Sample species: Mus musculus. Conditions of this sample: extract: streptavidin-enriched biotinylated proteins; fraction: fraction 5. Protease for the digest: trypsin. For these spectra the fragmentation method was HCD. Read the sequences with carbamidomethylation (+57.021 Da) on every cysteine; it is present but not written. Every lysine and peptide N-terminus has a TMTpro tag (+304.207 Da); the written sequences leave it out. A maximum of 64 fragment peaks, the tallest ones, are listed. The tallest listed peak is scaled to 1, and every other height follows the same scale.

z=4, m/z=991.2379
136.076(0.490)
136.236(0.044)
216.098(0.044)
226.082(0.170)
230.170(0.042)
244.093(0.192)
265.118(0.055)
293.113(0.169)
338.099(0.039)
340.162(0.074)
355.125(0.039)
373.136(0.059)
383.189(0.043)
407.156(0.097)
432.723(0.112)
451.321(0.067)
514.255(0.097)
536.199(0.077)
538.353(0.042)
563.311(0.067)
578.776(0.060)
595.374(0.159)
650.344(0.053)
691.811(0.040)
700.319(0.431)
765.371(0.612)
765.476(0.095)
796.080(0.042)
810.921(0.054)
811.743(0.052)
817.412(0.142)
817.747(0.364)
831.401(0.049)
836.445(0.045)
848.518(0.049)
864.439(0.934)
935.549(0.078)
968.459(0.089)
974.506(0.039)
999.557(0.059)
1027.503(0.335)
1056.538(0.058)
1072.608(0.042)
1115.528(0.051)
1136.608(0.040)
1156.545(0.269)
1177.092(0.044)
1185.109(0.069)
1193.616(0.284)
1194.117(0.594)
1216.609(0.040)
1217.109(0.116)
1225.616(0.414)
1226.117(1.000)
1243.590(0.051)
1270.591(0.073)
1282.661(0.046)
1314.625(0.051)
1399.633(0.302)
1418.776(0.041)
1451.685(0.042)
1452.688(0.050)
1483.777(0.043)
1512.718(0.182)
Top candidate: SGNSDVYENEIPGGQYTNLHFQAHSM(ox)GLGSK (confidence 0.99)
Mods: oxidation on M26; Cleavages seen: 17 of 30; Observed mass: 3960.922 Da
Identified fragments:
451.321	y1
538.353	y2
595.374	y3
765.476	y5
999.557	y7
1136.608	y8
974.506	y15++
1177.092	y19++
1225.616	y20++
817.412	y20+++
563.311	b3
650.344	b4
765.371	b5
864.439	b6
1027.503	b7
1156.545	b8
1270.591	b9
1399.633	b10
1512.718	b11
848.518	y6-CH4SO
935.549	y7-CH4SO
1072.608	y8-CH4SO
1418.776	y11-CH4SO
1193.616	y20-CH4SO++
1216.609	y20-H2O++
1217.109	y20-NH3++
836.445	a6
216.098	internal-TN
226.082	internal-EN-H2O
244.093	internal-EN
265.118	internal-YT
293.113	internal-YE
340.162	internal-PGGQ
355.125	internal-ENE-H2O
373.136	internal-ENE
407.156	internal-YEN
536.199	internal-YENE
136.076	imm. Y
817.747	y20+++ isotope
1194.117	y20-CH4SO++ isotope
1226.117	y20++ isotope